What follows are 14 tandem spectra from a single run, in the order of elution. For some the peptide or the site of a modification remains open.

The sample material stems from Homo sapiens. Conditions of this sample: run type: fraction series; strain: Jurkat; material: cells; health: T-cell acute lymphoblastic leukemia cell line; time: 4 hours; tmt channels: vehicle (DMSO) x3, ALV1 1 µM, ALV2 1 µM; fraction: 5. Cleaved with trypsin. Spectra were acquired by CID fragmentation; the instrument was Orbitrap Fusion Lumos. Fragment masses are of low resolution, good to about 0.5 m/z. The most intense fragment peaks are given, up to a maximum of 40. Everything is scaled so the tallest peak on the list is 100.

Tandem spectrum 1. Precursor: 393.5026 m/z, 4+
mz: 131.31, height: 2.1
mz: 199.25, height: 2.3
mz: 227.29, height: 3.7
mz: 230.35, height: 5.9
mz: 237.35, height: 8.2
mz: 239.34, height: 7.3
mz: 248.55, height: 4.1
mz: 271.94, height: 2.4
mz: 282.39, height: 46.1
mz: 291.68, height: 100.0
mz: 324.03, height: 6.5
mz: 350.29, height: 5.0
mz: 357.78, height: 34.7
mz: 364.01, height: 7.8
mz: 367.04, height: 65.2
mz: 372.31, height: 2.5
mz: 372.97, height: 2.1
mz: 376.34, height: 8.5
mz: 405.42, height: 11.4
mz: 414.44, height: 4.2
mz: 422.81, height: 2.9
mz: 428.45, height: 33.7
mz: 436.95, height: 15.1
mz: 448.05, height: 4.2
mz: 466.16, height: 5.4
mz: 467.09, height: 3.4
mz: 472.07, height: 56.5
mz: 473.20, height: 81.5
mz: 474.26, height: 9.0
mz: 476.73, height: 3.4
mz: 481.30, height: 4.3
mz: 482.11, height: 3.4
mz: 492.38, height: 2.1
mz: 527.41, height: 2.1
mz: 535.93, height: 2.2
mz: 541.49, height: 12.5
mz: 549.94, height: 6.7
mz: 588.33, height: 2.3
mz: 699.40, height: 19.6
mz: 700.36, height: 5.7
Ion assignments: 237.35: y2^2+, 350.29: y4^2+, 367.04: b5^3+, 376.34: y1, 436.95: b3^2+, 473.20: y2, 474.26: y2 isotope, 549.94: b5^2+, 699.40: y4, 700.36: y4 isotope
Likeliest peptide: [+229.1629]-RK[+229.1629]EPEPK[+229.1629] - likely

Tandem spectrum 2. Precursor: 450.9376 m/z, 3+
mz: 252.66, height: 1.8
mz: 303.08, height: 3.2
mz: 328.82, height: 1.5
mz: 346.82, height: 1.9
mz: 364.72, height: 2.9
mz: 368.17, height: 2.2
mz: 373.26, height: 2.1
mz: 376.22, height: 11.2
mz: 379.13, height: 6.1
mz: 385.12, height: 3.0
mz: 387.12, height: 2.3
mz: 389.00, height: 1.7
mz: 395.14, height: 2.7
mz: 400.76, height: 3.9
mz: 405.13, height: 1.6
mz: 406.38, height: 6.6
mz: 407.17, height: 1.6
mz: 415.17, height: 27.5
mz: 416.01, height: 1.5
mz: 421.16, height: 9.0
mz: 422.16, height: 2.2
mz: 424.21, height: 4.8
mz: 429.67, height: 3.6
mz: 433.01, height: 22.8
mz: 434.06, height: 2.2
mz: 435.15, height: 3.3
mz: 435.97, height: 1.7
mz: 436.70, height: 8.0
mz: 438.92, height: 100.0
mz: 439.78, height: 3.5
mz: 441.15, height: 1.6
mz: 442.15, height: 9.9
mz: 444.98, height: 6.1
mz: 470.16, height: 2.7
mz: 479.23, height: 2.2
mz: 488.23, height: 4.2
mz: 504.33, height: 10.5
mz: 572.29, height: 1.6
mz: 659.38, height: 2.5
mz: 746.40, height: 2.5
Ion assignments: 376.22: y1, 415.17: b7-H2O^2+, 424.21: b7^2+, 488.23: b8^2+, 504.33: y2, 659.38: b5, 746.40: b6
Likeliest peptide: [+229.1629]-ATVASSTQK[+229.1629] - likely

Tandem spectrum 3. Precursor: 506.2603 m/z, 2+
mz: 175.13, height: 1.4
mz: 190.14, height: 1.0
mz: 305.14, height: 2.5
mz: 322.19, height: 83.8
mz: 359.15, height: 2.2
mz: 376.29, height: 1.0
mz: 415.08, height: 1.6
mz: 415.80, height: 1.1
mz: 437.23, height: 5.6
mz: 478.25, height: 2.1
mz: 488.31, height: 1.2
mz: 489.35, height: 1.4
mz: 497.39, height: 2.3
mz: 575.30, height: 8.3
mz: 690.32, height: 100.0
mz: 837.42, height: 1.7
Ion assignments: none made
Likeliest peptide: none found

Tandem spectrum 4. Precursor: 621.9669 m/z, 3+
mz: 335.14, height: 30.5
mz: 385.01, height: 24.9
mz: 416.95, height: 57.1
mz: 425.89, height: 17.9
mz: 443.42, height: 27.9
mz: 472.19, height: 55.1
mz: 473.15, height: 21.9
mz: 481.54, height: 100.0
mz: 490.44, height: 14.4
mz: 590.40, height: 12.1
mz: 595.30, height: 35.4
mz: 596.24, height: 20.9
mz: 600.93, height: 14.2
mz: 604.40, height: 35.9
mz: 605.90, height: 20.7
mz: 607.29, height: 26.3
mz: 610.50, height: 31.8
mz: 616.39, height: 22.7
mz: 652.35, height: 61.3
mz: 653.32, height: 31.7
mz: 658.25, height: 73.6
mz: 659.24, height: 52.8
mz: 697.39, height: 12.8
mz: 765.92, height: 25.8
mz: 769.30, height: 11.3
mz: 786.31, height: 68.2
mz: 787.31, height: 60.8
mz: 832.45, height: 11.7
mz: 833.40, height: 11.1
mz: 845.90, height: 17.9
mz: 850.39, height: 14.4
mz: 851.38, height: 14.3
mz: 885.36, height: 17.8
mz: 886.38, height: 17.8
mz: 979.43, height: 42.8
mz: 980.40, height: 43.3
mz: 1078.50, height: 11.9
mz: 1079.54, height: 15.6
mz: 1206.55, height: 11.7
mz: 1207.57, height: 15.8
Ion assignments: none made
Likeliest peptide: no confident match

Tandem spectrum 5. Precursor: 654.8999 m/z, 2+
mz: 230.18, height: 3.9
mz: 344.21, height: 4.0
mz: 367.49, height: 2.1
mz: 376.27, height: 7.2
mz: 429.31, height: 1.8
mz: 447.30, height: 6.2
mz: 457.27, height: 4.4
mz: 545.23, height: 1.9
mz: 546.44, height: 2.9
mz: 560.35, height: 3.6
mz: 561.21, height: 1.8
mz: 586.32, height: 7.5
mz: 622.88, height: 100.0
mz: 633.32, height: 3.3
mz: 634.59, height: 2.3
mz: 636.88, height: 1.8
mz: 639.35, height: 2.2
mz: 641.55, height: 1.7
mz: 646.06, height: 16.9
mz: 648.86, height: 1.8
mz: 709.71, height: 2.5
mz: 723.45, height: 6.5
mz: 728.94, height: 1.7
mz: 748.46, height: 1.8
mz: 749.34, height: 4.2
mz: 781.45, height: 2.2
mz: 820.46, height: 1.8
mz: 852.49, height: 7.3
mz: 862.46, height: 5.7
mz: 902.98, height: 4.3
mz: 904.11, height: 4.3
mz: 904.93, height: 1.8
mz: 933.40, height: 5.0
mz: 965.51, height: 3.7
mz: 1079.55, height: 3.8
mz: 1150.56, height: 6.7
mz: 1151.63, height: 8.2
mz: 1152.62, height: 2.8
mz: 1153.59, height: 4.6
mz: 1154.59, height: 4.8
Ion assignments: 344.21: b1, 376.27: y1, 447.30: y2, 457.27: b2, 560.35: y3, 561.21: y3 isotope, 586.32: b3, 646.06: p-H2O^2+, 723.45: y4, 749.34: b4, 852.49: y5, 862.46: b5, 933.40: b6, 965.51: y6
Likeliest peptide: [+229.1629]-NIEYIAK[+229.1629] - confident

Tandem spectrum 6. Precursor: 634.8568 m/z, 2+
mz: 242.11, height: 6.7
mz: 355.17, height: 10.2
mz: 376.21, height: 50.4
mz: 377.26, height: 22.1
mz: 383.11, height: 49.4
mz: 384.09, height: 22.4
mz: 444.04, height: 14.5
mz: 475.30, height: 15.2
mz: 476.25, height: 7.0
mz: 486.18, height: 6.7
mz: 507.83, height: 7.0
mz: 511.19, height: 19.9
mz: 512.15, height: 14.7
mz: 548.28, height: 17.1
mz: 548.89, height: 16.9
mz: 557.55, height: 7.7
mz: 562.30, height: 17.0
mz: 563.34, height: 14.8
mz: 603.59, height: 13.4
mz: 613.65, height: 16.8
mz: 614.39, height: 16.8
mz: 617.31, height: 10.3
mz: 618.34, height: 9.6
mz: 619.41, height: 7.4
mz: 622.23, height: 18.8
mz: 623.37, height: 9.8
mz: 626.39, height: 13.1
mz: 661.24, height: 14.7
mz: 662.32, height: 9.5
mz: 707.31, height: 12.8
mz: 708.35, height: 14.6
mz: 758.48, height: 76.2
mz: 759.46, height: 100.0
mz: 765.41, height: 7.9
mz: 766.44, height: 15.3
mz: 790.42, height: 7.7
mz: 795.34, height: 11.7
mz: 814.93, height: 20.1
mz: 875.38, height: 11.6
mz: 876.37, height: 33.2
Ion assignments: none made
Likeliest peptide: unassigned

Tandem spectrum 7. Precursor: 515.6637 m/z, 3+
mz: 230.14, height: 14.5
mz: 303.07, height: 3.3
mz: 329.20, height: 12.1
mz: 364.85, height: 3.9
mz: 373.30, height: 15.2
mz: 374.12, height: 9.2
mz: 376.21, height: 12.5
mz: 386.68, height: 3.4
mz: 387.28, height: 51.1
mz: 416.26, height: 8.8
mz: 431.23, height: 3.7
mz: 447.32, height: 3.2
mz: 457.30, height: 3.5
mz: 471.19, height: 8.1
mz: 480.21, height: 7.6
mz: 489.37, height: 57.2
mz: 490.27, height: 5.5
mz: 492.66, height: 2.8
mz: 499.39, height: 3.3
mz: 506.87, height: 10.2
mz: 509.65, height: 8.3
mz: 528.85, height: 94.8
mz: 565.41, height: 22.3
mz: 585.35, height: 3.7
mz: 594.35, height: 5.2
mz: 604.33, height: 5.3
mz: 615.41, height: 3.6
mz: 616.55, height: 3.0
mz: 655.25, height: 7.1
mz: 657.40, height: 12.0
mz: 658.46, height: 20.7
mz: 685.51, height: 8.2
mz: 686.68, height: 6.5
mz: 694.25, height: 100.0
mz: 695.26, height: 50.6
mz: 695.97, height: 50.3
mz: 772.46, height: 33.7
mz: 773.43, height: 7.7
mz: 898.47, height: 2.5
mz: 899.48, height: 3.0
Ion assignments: 329.20: y4-H2O^2+, 376.21: y1, 386.68: y5^2+, 416.26: b1, 471.19: b4^2+, 489.37: y2, 490.27: y2 isotope, 509.65: p-H2O^3+, 528.85: b5^2+, 565.41: y6^2+, 585.35: b6^2+, 604.33: y3, 657.40: y4-H2O, 658.46: y4-NH3, 772.46: y5
Likeliest peptide: [+229.1629]-WK[+229.1629]PADLK[+229.1629] - probable

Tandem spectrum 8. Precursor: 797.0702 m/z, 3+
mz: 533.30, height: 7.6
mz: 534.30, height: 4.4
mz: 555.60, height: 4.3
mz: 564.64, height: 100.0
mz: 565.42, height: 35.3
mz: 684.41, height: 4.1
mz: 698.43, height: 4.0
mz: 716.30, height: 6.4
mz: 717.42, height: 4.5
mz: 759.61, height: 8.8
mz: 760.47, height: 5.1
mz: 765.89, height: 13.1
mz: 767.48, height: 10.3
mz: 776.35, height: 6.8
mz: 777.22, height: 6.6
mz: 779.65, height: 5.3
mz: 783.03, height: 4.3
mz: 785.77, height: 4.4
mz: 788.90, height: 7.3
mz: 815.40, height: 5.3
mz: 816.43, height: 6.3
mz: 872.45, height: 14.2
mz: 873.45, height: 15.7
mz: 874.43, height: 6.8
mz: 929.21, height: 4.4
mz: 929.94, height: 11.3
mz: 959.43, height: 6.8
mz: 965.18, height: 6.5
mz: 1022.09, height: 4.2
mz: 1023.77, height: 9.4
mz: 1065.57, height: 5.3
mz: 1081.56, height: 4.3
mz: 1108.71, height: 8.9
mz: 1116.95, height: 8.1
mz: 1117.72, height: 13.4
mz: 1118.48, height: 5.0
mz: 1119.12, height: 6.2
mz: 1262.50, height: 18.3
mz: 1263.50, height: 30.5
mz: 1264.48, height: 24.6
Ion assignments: 533.30: y5, 564.64: y10^2+, 716.30: b5, 759.61: b12^2+, 815.40: b6, 872.45: y8, 873.45: y16^2+, 929.21: b15^2+, 1262.50: b10
Likeliest peptide: [+229.1629]-DENGAVC[+57.0215]ATDVRPLEALSSR - likely

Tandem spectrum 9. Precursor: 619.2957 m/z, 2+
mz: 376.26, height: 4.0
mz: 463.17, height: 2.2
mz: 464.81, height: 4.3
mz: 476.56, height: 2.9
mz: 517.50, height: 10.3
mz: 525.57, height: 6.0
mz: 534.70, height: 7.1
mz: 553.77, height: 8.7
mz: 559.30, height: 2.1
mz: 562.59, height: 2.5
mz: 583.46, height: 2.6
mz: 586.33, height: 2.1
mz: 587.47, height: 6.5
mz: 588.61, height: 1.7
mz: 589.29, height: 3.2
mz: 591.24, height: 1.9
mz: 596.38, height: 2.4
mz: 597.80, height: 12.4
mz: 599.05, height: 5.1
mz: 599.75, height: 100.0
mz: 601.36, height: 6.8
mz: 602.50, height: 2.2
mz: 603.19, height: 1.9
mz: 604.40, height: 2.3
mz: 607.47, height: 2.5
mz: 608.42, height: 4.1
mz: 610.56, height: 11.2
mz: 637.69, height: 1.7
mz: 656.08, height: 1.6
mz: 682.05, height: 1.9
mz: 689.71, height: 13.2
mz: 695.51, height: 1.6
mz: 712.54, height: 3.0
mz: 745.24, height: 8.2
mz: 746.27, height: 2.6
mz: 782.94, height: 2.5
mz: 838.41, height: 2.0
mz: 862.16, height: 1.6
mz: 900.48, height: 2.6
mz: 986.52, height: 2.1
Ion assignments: none made
Likeliest peptide: unknown

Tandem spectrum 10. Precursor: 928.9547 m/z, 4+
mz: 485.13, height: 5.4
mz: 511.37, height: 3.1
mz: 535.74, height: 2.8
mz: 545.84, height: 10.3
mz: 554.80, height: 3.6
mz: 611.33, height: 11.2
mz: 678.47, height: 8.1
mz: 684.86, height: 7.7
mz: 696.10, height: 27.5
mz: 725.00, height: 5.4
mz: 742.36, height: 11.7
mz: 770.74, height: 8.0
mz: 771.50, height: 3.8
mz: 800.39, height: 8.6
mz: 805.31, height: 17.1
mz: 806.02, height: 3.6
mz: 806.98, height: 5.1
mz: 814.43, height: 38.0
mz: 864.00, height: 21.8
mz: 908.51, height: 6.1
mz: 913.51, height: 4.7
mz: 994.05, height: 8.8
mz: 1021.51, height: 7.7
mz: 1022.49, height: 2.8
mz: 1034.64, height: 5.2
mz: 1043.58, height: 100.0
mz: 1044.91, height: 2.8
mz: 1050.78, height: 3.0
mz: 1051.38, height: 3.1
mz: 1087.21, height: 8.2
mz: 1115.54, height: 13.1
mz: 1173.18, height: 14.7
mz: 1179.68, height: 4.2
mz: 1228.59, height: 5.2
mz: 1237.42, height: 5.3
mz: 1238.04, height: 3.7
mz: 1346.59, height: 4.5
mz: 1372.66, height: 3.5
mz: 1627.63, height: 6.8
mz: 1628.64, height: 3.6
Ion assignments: 511.37: b7^2+, 535.74: y7^2+, 545.84: b8-H2O^2+, 554.80: b8^2+, 611.33: b3, 678.47: y10^2+, 684.86: b10^2+, 696.10: y17^3+, 742.36: b11^2+, 770.74: b12^2+, 806.98: y13^2+, 814.43: b13^2+, 864.00: y14^2+, 908.51: b6, 913.51: y15^2+, 994.05: b16^2+, 1021.51: b7, 1022.49: b7 isotope, 1034.64: y17-H2O^2+, 1043.58: y17^2+, 1051.38: b17^2+, 1087.21: y18^2+, 1115.54: y19^2+, 1173.18: y20^2+, 1179.68: b20^2+, 1228.59: y21-H2O^2+, 1346.59: y23^2+, 1372.66: b24^2+, 1627.63: b13, 1628.64: b13 isotope
Likeliest peptide: [+229.1629]-HEDPSIISMEDGSPYVNGSLGEVTPC[+57.0215]QHAK[+229.1629] - confident

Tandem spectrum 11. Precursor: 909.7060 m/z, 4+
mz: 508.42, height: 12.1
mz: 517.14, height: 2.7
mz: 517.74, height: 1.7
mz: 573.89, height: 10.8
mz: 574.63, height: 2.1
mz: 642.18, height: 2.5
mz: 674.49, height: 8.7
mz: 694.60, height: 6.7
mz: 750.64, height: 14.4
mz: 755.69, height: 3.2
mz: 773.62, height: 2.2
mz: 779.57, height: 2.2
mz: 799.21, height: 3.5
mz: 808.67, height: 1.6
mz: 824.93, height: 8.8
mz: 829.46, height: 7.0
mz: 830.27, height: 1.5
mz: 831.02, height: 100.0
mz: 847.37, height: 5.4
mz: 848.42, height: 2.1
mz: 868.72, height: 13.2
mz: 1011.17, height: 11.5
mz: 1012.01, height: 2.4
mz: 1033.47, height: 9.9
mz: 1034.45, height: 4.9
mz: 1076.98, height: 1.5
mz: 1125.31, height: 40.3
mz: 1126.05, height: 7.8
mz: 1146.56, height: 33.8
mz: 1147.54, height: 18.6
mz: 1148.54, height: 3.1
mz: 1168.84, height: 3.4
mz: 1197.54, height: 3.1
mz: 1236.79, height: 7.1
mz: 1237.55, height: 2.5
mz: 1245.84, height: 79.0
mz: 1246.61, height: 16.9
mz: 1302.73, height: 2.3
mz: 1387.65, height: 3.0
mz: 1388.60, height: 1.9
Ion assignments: 573.89: b8^2+, 674.49: y17^3+, 750.64: y19^3+, 779.57: y20^3+, 824.93: y22-H2O^3+, 829.46: b6-H2O, 830.27: b6-H2O isotope, 831.02: y22^3+, 847.37: b6, 848.42: b6 isotope, 868.72: y23^3+, 1011.17: y17^2+, 1033.47: b7, 1034.45: b7 isotope, 1125.31: y19^2+, 1146.56: b8, 1147.54: b8 isotope, 1168.84: y20^2+, 1236.79: y22-H2O^2+, 1245.84: y22^2+, 1387.65: b11, 1388.60: b11 isotope
Likeliest peptide: [+229.1629]-TPMNSSWLPGSPMPQAQSPEEGQRPPAGDK[+229.1629] - probable

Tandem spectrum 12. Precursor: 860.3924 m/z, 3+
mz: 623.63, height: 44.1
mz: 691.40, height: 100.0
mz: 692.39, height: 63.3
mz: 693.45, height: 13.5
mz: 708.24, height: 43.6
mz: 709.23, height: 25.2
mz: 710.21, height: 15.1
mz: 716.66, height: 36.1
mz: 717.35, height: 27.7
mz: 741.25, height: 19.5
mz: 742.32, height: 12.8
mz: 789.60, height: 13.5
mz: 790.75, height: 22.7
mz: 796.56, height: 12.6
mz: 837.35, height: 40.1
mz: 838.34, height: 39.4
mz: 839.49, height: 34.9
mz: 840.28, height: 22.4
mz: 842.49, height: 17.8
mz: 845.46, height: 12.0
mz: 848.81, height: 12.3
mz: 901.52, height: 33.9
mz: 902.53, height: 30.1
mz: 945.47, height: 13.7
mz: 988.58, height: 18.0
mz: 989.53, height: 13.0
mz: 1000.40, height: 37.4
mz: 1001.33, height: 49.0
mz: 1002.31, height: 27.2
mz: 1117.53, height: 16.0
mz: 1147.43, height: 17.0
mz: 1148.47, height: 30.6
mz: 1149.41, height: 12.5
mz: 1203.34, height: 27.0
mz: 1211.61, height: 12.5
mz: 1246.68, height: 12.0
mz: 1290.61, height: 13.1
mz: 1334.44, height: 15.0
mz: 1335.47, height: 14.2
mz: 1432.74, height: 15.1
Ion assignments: none made
Likeliest peptide: no reliable match

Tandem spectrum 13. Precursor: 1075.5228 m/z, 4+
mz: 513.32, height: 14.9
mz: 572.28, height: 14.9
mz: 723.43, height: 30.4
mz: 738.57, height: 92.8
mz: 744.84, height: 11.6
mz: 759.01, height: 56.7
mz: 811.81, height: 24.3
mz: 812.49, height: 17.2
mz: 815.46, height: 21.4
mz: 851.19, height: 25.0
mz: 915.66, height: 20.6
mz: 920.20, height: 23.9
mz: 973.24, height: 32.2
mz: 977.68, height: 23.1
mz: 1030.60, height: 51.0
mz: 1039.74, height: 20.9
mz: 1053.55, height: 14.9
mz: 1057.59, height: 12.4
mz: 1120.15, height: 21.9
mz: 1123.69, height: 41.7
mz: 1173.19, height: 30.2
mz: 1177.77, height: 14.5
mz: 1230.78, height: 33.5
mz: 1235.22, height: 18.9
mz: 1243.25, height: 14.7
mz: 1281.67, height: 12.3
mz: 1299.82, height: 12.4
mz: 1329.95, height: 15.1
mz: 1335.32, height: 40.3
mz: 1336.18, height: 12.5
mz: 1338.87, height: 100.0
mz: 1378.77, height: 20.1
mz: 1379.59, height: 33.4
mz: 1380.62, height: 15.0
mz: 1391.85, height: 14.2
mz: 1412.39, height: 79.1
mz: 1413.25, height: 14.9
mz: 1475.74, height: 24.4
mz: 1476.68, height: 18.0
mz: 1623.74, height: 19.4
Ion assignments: none made
Likeliest peptide: no reliable match

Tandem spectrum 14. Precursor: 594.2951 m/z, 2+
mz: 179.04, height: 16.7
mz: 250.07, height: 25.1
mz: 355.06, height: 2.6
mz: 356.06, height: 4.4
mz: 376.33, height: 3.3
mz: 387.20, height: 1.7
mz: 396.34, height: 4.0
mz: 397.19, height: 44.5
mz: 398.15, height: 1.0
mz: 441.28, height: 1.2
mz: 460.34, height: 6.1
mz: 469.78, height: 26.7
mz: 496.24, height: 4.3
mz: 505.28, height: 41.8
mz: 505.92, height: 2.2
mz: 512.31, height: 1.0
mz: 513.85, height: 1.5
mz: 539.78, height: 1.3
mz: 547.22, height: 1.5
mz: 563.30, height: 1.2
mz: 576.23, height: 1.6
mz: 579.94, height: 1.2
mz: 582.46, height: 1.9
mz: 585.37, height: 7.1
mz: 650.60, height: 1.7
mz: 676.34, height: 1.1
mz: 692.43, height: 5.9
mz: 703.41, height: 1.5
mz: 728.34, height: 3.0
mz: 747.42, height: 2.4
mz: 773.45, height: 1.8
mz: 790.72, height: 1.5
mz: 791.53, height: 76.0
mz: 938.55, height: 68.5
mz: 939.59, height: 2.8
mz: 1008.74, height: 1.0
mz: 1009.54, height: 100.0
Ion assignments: none made
Likeliest peptide: no reliable match